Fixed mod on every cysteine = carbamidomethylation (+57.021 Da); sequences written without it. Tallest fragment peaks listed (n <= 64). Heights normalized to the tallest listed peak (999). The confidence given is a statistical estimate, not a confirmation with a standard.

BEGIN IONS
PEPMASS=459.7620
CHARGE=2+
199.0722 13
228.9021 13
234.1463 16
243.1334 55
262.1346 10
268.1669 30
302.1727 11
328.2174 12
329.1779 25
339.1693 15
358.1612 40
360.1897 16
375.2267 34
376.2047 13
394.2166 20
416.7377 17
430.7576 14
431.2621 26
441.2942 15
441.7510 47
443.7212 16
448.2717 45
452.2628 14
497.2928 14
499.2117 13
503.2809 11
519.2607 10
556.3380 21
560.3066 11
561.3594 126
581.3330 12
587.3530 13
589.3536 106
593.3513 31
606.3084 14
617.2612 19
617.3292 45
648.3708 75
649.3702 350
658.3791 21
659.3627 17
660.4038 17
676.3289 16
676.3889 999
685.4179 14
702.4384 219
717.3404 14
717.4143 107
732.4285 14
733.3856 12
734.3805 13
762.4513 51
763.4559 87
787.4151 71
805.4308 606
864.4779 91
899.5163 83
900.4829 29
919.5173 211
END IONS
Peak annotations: 234.15 -> y_2 | 448.27 -> y_3 | 561.36 -> y_4 | 676.39 -> y_5 | 805.43 -> y_6 | 243.13 -> b_2 | 358.16 -> b_3 | 658.38 -> y_5-18 | 659.36 -> y_5-17 | 787.42 -> y_6-18 | 394.22 -> y_6-18(2+) | 302.17 -> K[hydroxyisobutyryl]S internal
Interpretation: LEDLK[hydroxyisobutyryl]SK
Est. probability: 40%
Competing matches: IEDLK[hydroxyisobutyryl]SK - 40%; LEDLKSK[hydroxyisobutyryl] - 5%

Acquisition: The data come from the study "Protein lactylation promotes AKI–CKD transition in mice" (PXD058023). The origin of the sample is Mus musculus. The sample: material: kidney. Protease for the digest: trypsin. The instrument used was timsTOF Pro. Processing: isotope clusters collapsed and converted to charge 1; other peaks left as measured.